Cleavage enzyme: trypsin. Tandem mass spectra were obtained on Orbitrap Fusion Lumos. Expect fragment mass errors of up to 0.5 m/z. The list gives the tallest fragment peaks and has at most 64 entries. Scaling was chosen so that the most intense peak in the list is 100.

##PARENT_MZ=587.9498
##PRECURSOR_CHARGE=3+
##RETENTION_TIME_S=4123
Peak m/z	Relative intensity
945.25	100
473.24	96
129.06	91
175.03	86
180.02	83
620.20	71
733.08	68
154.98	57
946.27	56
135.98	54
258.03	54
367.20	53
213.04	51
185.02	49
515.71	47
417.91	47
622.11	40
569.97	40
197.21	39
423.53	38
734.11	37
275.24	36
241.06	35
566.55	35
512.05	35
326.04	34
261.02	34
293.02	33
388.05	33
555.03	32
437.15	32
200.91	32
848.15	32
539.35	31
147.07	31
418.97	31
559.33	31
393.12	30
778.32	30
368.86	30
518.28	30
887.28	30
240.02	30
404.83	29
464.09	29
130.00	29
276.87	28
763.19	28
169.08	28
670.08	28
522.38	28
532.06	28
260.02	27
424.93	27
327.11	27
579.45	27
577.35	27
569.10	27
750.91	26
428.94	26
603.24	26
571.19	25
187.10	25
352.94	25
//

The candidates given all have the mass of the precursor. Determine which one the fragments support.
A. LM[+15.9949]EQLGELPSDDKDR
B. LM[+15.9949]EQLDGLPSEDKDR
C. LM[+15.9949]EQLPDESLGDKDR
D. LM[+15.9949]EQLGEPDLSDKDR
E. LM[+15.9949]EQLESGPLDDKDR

Answer: D
The b and y ion matches total 8 for A, 7 for B, 6 for C, 13 for D and 6 for E.

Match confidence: near certain, 99%
Interpreted peaks: 175.03 [y1] | 261.02 [b2] | 417.91 [y3] | 424.93 [y7++] | 464.09 [y8-H2O++] | 473.24 [y8++] | 518.28 [b4] | 566.55 [y10++] | 603.24 [a5 or y5-NH3] | 620.20 [y5] | 670.08 [b6-H2O] | 733.08 [y6] | 734.11 [y6 isotope] | 848.15 [y7] | 945.25 [y8] | 946.27 [y8 isotope]